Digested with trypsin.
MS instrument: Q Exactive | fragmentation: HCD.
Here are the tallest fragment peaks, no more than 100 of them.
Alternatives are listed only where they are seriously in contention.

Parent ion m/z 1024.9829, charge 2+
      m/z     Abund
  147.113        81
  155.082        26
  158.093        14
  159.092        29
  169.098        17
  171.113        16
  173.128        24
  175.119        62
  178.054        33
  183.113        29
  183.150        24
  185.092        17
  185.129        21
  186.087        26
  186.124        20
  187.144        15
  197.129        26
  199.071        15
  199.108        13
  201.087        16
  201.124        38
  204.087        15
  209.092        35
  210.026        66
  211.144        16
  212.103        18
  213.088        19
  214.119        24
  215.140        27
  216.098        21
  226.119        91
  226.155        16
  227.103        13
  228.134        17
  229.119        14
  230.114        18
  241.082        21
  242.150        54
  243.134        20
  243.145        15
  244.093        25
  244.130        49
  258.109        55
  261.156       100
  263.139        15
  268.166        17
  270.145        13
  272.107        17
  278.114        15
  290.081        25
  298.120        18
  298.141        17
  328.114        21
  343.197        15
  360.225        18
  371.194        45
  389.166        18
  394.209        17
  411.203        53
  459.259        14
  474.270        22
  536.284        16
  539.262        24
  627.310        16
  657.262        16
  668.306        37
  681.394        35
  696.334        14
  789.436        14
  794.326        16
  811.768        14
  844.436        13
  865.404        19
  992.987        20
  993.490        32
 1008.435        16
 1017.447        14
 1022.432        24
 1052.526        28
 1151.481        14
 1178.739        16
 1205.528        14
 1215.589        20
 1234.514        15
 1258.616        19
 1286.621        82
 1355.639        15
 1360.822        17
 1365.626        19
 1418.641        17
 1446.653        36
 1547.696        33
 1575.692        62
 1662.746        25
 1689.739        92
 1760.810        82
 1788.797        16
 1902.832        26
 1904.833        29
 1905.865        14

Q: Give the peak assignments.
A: y_1 +K at 147.113, y_2 +N at 261.156, y_3 +V at 360.225, y_4 +N at 474.270, b_2 +[Gln->pyro-Glu]-QW at 298.120, b_3 +L at 411.203, b_4 +Q at 539.262, b_5 +E at 668.306, b_8 +IDR at 1052.526, b_9 +Y at 1215.589, b_10 +A at 1286.621, b_11 +C[Carbamidomethyl] at 1446.653, b_12 +E at 1575.692, b_13 +N at 1689.739, b_14 +V at 1788.797, b_15 +N at 1902.832, y_2-H2O at 243.145, y_2-NH3 at 244.130, y_3-NH3 at 343.197, a_12 at 1547.696, a_14 at 1760.810, int LQE at 371.194, immonium W at 159.092

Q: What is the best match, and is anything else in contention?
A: [Gln->pyro-Glu]-QWLQEIDRYAC[Carbamidomethyl]ENVNK - 99%

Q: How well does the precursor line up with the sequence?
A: Theoretical m/z 1024.9784; mass error +4.4 ppm.

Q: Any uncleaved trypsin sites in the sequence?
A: n = 1; after R8.

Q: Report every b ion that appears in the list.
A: b2, b3, b4, b5, b8, b9, b10, b11, b12, b13, b14 and b15.

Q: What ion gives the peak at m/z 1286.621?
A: m/z 1286.621 = b_10; the first 10 residues (QWLQEIDRYA), charge 1+.